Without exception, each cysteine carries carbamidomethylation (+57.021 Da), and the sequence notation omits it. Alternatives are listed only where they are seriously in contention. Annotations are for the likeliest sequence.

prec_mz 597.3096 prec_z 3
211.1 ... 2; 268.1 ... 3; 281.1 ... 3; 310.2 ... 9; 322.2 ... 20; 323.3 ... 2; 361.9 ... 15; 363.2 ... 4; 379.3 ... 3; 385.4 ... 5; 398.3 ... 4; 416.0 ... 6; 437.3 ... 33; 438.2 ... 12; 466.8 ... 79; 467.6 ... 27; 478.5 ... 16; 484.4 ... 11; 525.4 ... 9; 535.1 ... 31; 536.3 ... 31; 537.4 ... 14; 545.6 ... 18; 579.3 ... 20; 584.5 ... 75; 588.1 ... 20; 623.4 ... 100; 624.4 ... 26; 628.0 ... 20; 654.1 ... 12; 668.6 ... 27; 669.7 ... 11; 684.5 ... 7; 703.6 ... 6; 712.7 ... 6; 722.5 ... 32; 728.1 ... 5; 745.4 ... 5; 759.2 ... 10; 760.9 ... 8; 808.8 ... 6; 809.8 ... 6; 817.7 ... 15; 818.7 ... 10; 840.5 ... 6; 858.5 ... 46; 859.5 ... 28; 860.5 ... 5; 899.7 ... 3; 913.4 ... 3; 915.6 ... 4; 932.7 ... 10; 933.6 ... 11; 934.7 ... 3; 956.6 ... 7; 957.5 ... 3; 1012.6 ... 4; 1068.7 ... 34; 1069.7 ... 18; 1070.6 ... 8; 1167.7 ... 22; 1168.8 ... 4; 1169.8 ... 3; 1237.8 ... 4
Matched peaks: 322.2 -> y2 | 437.3 -> y3 | 536.3 -> y4 | 623.4 -> y5 | 722.5 -> y6 | 361.9 -> y6 2+ | 932.7 -> y8 | 466.8 -> y8 2+ | 654.1 -> y11 2+ | 703.6 -> y12 2+ | 760.9 -> y13 2+ | 817.7 -> y14 2+ | 385.4 -> b4 | 484.4 -> b5 | 858.5 -> b8 | 478.5 -> b9 2+ | 1068.7 -> b10 | 535.1 -> b10 2+ | 1167.7 -> b11 | 584.5 -> b11 2+ | 628.0 -> b12 2+ | 915.6 -> y8-NH3 | 840.5 -> b8-H2O | 668.6 -> b13-H2O 2+ | 438.2 -> y3 isotope | 537.4 -> y4 isotope | 624.4 -> y5 isotope | 859.5 -> b8 isotope | 1069.7 -> b10 isotope | 1168.8 -> b11 isotope
Possible identities: {"GVLDVCDVPLVSVDFR": "confident"}
Mods: only the fixed ones
Formula: C79H128N20O25S
Precursor error: -0.6 ppm
Share of listed intensity explained: 75%
Bond coverage: 11 of 15
Residues whose order the peaks leave open: G1-V2, C6-V8, F15-R16

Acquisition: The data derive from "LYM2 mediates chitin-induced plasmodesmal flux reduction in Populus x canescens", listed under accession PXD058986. Sample: Populus tremula x Populus alba. Sample conditions: strain: INRA 717-1B4; material: leaf; extract: chitin bead affinity pull-down, SDS-PAGE gel slice in-gel tryptic digest. The protease here was trypsin. For these measurements the instrument was LTQ Orbitrap Velos. Fragment masses are of low resolution, good to about 0.5 m/z.